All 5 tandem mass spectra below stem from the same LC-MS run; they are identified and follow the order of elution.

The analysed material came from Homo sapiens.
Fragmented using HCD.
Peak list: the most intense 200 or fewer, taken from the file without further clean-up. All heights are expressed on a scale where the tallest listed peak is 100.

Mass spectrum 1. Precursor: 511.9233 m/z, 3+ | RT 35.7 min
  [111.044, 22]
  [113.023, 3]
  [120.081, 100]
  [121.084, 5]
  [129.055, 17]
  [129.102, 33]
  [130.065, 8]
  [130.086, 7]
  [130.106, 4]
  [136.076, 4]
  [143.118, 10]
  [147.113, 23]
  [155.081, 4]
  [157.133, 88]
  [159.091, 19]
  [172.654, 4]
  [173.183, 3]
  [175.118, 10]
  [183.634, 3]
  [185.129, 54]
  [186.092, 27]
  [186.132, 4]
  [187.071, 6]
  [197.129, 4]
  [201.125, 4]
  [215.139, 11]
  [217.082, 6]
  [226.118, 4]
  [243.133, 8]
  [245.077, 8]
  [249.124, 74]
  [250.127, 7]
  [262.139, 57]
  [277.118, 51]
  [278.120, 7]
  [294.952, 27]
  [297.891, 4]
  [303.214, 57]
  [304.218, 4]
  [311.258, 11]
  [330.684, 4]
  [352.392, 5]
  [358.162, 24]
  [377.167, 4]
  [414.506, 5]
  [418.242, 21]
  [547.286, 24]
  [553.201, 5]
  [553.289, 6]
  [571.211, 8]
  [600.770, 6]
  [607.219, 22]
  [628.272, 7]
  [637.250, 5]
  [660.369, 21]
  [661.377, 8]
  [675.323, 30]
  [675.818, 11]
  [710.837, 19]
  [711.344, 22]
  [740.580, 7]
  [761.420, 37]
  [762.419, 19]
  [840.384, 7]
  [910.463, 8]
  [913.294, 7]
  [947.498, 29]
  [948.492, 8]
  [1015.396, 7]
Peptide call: IADEGTWTLEDRK
Estimated probability: 99%
Alternative assignments: -
Interpreted peaks: 157.13 -> a2, 303.21 -> y2, 185.13 -> b2, 761.42 -> y6, 129.10 -> y1-H2O, 675.32 -> y11^2, 947.50 -> y7, 547.29 -> y4, 358.16 -> internal LED, 147.11 -> y1, 711.34 -> y12^2 M+1, 660.37 -> y5, 418.24 -> y3, 710.84 -> y12^2, 159.09 -> imm. W, 762.42 -> y6 M+1, 661.38 -> y5 M+1, 130.09 -> y1-NH3, 553.29 -> y9^2, 304.22 -> y2 M+1, 330.68 -> y5^2, 186.13 -> b2 M+1, 130.11 -> y1-H2O M+1

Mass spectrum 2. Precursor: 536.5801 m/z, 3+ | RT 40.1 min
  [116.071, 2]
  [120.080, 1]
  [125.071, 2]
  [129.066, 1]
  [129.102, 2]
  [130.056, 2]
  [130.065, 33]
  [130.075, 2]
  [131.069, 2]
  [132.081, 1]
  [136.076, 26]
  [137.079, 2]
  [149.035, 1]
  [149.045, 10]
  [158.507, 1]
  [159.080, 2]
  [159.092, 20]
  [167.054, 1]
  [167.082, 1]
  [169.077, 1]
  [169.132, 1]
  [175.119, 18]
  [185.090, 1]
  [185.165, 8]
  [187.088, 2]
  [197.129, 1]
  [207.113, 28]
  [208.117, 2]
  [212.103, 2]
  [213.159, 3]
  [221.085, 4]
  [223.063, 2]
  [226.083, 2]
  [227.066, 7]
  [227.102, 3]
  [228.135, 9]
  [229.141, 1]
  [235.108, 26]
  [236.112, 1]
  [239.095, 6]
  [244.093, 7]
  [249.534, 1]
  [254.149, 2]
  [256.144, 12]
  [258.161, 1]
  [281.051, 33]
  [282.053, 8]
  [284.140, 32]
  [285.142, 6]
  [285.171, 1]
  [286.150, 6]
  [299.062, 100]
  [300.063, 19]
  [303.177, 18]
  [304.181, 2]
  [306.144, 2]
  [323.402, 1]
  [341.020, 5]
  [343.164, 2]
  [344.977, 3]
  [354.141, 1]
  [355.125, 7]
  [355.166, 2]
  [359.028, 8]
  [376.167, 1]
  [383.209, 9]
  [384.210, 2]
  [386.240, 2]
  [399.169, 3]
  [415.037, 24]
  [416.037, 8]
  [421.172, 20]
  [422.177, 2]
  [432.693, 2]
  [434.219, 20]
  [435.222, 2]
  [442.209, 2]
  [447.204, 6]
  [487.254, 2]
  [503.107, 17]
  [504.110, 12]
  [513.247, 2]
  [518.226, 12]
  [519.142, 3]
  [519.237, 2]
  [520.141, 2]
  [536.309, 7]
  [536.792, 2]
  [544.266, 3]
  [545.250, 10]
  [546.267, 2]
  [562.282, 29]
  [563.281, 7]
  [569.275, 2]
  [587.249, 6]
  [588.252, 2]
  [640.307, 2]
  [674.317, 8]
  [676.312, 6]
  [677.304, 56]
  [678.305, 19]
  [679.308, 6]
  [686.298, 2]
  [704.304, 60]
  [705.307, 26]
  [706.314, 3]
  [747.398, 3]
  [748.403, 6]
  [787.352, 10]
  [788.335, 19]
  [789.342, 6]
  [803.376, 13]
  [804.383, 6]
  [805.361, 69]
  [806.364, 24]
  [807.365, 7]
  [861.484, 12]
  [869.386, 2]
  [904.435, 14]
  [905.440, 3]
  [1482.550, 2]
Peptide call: YAADPWVQDQMQR
Estimated probability: 99%
Alternative assignments: -
Interpreted peaks: 805.36 -> y6, 704.30 -> b6, 677.30 -> y5, 284.14 -> internal PW, 562.28 -> y4, 207.11 -> a2, 705.31 -> b6 M+1, 136.08 -> imm. Y, 235.11 -> b2, 806.36 -> y6 M+1, 434.22 -> y3, 421.17 -> b4, 159.09 -> imm. W, 678.31 -> y5 M+1, 788.34 -> y6-NH3, 175.12 -> y1, 303.18 -> y2, 904.44 -> y7, 803.38 -> b7, 256.14 -> internal PW-CO, 518.23 -> b5, 545.25 -> y4-NH3, 787.35 -> y6-H2O, 228.14 -> internal VQ, 383.21 -> internal PWV, 563.28 -> y4 M+1, 807.37 -> y6 M+2, 244.09 -> internal QD, 679.31 -> y5 M+2, 285.14 -> internal PW M+1, 789.34 -> y6-NH3 M+1, 804.38 -> b7 M+1, 676.31 -> a6, 286.15 -> y2-NH3, 905.44 -> y7 M+1, 544.27 -> y4-H2O, 706.31 -> b6 M+2, 399.17 -> internal DPW, 435.22 -> y3 M+1, 422.18 -> b4 M+1, 137.08 -> imm. Y M+1, 686.30 -> b6-H2O, 208.12 -> a2 M+1, 384.21 -> internal PWV M+1, 306.14 -> b3, 304.18 -> y2 M+1, 343.16 -> internal VQD, 236.11 -> b2 M+1, 229.14 -> internal VQ M+1

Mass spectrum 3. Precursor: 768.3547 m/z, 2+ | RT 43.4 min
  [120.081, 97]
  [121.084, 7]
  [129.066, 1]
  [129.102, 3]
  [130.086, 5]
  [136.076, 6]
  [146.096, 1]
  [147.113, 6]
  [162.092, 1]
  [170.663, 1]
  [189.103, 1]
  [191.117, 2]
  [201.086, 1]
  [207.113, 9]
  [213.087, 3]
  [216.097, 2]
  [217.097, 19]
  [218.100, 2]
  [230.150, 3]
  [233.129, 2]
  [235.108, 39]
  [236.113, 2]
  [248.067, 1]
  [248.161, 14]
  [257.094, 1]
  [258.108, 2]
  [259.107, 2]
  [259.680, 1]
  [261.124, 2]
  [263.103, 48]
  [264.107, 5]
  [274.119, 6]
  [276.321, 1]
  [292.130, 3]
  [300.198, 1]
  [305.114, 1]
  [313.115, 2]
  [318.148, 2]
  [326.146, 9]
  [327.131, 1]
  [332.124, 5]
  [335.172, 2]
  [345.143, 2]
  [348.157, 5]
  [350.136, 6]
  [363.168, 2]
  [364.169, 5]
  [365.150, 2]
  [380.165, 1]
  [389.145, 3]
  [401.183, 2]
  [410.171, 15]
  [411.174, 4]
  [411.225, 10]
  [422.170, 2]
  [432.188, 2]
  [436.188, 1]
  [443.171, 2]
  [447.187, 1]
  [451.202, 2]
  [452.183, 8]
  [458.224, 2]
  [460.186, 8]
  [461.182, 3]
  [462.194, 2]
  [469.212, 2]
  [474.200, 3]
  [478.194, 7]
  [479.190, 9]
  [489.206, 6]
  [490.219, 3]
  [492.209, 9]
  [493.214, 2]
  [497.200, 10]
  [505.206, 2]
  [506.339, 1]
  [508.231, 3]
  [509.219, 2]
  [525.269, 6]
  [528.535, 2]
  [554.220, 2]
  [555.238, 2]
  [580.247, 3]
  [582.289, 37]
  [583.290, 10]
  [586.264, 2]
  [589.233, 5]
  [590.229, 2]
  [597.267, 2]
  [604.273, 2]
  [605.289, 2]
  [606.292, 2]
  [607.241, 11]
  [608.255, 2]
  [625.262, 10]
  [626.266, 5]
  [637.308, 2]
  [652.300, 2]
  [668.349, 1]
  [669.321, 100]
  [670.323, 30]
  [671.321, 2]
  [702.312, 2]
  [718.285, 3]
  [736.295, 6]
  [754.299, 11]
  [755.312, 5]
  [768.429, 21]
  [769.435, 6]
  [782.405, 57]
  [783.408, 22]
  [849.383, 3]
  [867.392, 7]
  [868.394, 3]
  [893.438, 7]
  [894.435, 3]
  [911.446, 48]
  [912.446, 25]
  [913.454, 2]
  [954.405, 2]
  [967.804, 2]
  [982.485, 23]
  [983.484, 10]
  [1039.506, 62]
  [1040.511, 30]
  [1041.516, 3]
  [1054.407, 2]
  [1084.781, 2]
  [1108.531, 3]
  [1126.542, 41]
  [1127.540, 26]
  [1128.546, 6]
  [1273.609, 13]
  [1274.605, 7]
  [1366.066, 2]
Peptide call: FDFSGAEISGNYTK
Estimated probability: 99%
Alternative assignments: -
Interpreted peaks: 669.32 -> y6, 120.08 -> imm. F, 1039.51 -> y10, 782.41 -> y7, 263.10 -> b2, 911.45 -> y8, 1126.54 -> y11, 235.11 -> a2, 582.29 -> y5, 670.32 -> y6 M+1, 1040.51 -> y10 M+1, 1127.54 -> y11 M+1, 912.45 -> y8 M+1, 982.49 -> y9, 783.41 -> y7 M+1, 410.17 -> b3, 248.16 -> y2, 1273.61 -> y12, 754.30 -> b7, 983.48 -> y9 M+1, 497.20 -> b4, 583.29 -> y5 M+1, 411.23 -> y3, 625.26 -> b6, 479.19 -> b4-H2O, 867.39 -> b8, 893.44 -> y8-H2O, 1274.61 -> y12 M+1, 121.08 -> imm. F M+1, 350.14 -> internal DFS, 147.11 -> y1, 274.12 -> internal FSG-H2O, 525.27 -> y4, 736.30 -> b7-H2O, 1128.55 -> y11 M+2, 136.08 -> imm. Y, 130.09 -> y1-NH3, 264.11 -> b2 M+1, 626.27 -> b6 M+1, 332.12 -> internal DFS-H2O, 411.17 -> b3 M+1, 868.39 -> b8 M+1, 849.38 -> b8-H2O, 1041.52 -> y10 M+2, 1108.53 -> y11-H2O, 894.44 -> y8-H2O M+1, 230.15 -> y2-H2O, 292.13 -> internal FSG, 129.10 -> y1-H2O, 554.22 -> b5, 216.10 -> internal SGA, 652.30 -> y6-NH3, 345.14 -> internal SGAE, 469.21 -> a4, 913.45 -> y8 M+2, 597.27 -> a6, 258.11 -> internal GAE, 637.31 -> y12^2, 363.17 -> internal FSGA, 671.32 -> y6 M+2, 422.17 -> internal SGNY, 236.11 -> a2 M+1, 129.07 -> internal GA, 201.09 -> internal AE

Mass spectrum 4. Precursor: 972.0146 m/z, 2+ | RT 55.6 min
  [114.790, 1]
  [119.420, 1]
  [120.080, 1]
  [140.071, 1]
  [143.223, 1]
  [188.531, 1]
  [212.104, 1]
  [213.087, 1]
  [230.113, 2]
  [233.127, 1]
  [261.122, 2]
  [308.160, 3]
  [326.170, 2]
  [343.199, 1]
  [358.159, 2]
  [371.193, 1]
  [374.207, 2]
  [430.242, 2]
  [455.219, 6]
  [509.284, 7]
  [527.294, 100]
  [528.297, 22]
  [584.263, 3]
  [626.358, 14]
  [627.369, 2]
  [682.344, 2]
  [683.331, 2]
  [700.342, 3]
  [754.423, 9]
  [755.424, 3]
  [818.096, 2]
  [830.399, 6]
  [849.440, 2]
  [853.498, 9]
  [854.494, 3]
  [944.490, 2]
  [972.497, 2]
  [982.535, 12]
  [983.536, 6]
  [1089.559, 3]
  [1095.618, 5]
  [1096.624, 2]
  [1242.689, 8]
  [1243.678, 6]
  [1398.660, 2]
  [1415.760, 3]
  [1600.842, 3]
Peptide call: QTLEEVFIEVQVPPGTR selected as M+1
Estimated probability: 90%
Alternative assignments: -
Interpreted peaks: 527.29 -> y5, 528.30 -> y5 M+1, 626.36 -> y6, 982.54 -> y9, 754.42 -> y7, 853.50 -> y8, 1242.69 -> y11, 509.28 -> y5-H2O, 830.40 -> b7-NH3, 983.54 -> y9 M+1, 455.22 -> b4-NH3, 1095.62 -> y10, 755.42 -> y7 M+1, 584.26 -> b5-NH3, 854.49 -> y8 M+1, 1089.56 -> b9, 700.34 -> b6, 1415.76 -> b12, 682.34 -> b6-H2O, 1096.62 -> y10 M+1, 358.16 -> internal EEV, 683.33 -> b6-NH3, 430.24 -> y4, 230.11 -> b2, 326.17 -> b3-NH3, 213.09 -> b2-NH3, 212.10 -> b2-H2O, 343.20 -> b3, 120.08 -> imm. F

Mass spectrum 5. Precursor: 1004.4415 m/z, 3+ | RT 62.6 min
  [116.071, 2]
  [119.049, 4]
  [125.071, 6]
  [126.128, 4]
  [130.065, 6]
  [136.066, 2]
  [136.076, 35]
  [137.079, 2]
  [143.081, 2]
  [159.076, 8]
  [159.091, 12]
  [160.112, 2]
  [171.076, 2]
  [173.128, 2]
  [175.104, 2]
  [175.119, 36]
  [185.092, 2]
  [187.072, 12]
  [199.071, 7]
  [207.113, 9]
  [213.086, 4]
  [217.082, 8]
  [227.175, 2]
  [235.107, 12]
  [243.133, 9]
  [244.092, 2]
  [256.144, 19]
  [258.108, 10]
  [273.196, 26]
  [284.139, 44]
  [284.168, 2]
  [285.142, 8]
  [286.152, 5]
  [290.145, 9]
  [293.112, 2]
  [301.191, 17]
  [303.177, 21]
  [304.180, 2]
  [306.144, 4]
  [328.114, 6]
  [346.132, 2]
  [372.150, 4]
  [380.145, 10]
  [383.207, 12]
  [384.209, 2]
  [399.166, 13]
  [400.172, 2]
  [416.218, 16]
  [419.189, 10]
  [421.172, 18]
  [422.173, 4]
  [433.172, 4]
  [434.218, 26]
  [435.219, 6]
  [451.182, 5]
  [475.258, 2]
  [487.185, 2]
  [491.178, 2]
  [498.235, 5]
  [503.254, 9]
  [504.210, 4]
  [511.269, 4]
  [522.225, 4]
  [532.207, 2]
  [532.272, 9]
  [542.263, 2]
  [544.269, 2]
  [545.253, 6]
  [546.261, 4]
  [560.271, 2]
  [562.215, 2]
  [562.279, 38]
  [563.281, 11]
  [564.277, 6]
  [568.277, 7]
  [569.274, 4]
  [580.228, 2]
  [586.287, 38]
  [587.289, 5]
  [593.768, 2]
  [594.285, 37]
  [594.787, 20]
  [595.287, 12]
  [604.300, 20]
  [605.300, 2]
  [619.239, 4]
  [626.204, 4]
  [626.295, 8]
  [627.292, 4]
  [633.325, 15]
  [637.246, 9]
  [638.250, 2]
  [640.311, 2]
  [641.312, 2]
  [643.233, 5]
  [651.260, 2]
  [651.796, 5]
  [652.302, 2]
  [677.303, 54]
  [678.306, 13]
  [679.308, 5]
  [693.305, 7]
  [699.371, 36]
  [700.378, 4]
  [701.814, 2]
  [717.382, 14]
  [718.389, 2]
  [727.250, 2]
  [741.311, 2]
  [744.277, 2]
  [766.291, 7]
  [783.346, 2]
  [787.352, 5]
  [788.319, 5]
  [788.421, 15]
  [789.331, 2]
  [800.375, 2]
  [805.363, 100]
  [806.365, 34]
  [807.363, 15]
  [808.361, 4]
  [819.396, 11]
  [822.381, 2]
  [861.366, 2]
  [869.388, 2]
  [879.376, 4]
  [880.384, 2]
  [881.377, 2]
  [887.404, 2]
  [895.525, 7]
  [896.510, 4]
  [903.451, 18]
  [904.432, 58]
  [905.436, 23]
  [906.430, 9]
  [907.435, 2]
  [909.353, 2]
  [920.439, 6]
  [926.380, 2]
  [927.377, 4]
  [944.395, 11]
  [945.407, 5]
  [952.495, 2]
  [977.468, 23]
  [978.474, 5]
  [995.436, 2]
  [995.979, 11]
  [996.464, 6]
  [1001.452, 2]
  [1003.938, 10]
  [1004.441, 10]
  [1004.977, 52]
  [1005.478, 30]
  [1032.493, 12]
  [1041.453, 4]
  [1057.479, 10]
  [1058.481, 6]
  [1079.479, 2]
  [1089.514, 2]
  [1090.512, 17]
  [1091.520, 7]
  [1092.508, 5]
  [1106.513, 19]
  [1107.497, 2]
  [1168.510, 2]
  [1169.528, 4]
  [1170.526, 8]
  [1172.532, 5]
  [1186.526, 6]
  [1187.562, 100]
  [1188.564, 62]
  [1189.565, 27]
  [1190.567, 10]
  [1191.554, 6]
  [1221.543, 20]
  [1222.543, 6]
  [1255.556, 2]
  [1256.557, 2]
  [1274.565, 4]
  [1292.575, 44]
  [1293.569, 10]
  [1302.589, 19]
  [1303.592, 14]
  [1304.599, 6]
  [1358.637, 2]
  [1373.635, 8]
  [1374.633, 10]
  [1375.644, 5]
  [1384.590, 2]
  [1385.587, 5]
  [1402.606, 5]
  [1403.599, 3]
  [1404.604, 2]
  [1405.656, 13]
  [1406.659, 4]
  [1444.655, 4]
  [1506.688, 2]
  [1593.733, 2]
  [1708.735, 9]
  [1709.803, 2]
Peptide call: [+42.0106]-AANC[+57.0215]WTSLLESEYAADPWVQDQMQR
Estimated probability: 90%
Alternative assignments: -
Interpreted peaks: 1187.56 -> y9, 805.36 -> y6, 1188.56 -> y9 M+1, 904.43 -> y7, 677.30 -> y5, 284.14 -> internal PW, 562.28 -> y4, 594.29 -> y9^2, 175.12 -> y1, 136.08 -> imm. Y, 806.37 -> y6 M+1, 1189.57 -> y9 M+2, 434.22 -> y3, 905.44 -> y7 M+1, 303.18 -> y2, 594.79 -> y9^2 M+1, 256.14 -> internal PW-CO, 1302.59 -> y10, 421.17 -> internal YAAD, 1090.51 -> y8, 807.36 -> y6 M+2, 1303.59 -> y10 M+1, 678.31 -> y5 M+1, 399.17 -> internal DPW, 595.29 -> y9^2 M+2, 159.09 -> imm. W, 235.11 -> internal YA, 187.07 -> internal AD, 383.21 -> internal PWV, 563.28 -> y4 M+1, 1190.57 -> y9 M+3, 258.11 -> internal AAD, 1374.63 -> y11 M+1, 380.15 -> internal SEY, 1004.44 -> precursor^3, 207.11 -> internal YA-CO, 243.13 -> internal LE, 1373.64 -> y11, 217.08 -> internal ES, 285.14 -> internal PW M+1, 159.08 -> internal AD-CO, 626.30 -> internal PWVQD, 1170.53 -> b10-H2O, 1091.52 -> y8 M+1, 199.07 -> internal ES-H2O, 545.25 -> y4-NH3, 1304.60 -> y10 M+2, 435.22 -> y3 M+1, 286.15 -> y2-NH3, 787.35 -> y6-H2O, 451.18 -> internal SEYA, 679.31 -> y5 M+2, 498.24 -> internal DPWV, 1375.64 -> y11 M+2, 651.80 -> y10^2, 306.14 -> internal YAA, 1444.66 -> y12, 422.17 -> internal YAAD M+1, 546.26 -> y4-NH3 M+1, 808.36 -> y6 M+3, 511.27 -> internal PWVQ, 213.09 -> internal DP, 372.15 -> internal QDQ, 304.18 -> y2 M+1, 137.08 -> imm. Y M+1, 384.21 -> internal PWV M+1, 244.09 -> internal QD, 143.08 -> internal AA, 887.40 -> y7-NH3, 185.09 -> b2, 544.27 -> y4-H2O, 400.17 -> internal DPW M+1, 293.11 -> internal EY, 652.30 -> y10^2 M+1, 227.18 -> internal LL